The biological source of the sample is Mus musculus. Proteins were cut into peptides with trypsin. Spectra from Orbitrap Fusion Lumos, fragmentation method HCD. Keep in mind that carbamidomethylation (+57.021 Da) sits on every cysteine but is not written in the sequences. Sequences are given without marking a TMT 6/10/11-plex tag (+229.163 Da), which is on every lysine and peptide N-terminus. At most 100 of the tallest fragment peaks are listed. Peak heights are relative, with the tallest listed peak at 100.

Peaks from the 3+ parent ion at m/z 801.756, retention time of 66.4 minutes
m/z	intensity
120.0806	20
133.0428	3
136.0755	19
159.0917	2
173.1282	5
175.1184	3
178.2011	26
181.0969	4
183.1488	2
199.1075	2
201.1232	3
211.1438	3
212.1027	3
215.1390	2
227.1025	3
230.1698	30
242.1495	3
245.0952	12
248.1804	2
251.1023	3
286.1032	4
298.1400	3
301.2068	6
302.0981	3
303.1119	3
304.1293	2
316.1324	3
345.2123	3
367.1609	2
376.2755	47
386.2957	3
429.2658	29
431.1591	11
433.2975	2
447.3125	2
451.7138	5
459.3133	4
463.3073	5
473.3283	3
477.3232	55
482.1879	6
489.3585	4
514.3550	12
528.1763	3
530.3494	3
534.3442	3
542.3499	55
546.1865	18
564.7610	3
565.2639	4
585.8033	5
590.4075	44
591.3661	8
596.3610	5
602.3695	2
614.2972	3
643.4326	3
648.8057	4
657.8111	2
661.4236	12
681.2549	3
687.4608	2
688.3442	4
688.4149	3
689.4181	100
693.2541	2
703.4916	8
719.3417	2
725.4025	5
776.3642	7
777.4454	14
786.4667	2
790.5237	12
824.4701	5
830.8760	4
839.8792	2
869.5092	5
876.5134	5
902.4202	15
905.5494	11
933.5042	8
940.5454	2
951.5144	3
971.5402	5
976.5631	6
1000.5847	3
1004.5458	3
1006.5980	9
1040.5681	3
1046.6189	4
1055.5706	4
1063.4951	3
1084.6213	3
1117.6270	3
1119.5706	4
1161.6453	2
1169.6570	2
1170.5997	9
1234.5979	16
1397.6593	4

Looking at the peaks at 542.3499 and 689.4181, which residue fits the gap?
A residue mass of 147.0684, that of phenylalanine (F), matches the observed gap of 147.0682.

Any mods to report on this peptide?
Yes, report oxidation on M6.

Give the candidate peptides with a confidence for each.
AQIFPM(ox)ADDYTDSLITK (prob. 99%)

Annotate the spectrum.
120.0806: Imm-F
136.0755: Imm-Y
173.1282: SL-CO internal
201.1232: SL internal
215.1390: IT internal
230.1698: cleaved tag
242.1495: QI internal
245.0952: PM(ox) internal
301.2068: b1
302.0981: ADD internal
316.1324: PM(ox)A internal
376.2755: y1
429.2658: b2
431.1591: PM(ox)AD internal
459.3133: y2-H2O
477.3232: y2
514.3550: a3
542.3499: b3
546.1865: PM(ox)ADD internal
590.4075: y3
661.4236: a4
689.4181: b4
703.4916: y4
786.4667: b5
790.5237: y5
869.5092: b6-CH4SO
905.5494: y6
933.5042: b6
940.5454: b7-CH4SO
1004.5458: b7
1006.5980: y7
1055.5706: b8-CH4SO
1119.5706: b8
1169.6570: y8
1170.5997: b9-CH4SO
1234.5979: b9
1397.6593: b10

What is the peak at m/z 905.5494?
That peak, m/z 905.5494, is y6: the last 6 residues (DSLITK), charge 1+.

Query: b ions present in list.
b1, b2, b3, b4, b5, b6, b7, b8, b9 and b10.

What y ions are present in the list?
y1, y2, y3, y4, y5, y6, y7 and y8.